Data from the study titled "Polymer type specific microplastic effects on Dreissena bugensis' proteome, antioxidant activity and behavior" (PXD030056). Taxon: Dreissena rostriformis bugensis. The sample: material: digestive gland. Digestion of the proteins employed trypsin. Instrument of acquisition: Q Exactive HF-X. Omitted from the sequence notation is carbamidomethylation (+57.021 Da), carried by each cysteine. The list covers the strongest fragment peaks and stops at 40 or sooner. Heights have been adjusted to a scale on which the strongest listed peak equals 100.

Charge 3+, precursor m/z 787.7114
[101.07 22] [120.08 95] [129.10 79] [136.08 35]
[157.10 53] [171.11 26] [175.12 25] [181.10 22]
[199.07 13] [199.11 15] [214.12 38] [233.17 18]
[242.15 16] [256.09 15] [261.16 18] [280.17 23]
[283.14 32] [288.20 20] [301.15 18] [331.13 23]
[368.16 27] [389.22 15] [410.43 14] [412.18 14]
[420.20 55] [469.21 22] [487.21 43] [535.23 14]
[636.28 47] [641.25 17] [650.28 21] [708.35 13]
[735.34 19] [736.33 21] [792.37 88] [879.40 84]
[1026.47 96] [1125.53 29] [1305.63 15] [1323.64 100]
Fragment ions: 175.12 is y1 +R, 420.20 is y3 +NM, 535.23 is y4 +D, 636.28 is y5 +T, 735.34 is y6 +V, 792.37 is y7 +G, 879.40 is y8 +S, 1026.47 is y9 +F, 1125.53 is y10 +V, 1323.64 is y12 +PT, 157.10 is b1 +(carb)-L, 214.12 is b2 +G, 301.15 is b3 +S, 487.21 is b5 +EG, 650.28 is b6 +Y, 1305.63 is y12-H2O, 283.14 is b3-H2O, 412.18 is b4-H2O, 469.21 is b5-H2O, 129.10 is a1, 171.11 is int PT-CO, 181.10 is int PT-H2O, 199.11 is int PT, 233.17 is int FI-CO, 242.15 is int IQ, 261.16 is int FI, 331.13 is int TDN, 368.16 is int GYF, 389.22 is int FIQ, 101.07 is immonium Q, 120.08 is immonium F, 136.08 is immonium Y
Suggested sequence: (carb)-LGSEGYFIQPTVFSGVTDNMR
Confidence: 90%
Calculated monoisotopic mass: 2360.1107 Da
Explained intensity: 90%
Bond coverage: 15 of 20
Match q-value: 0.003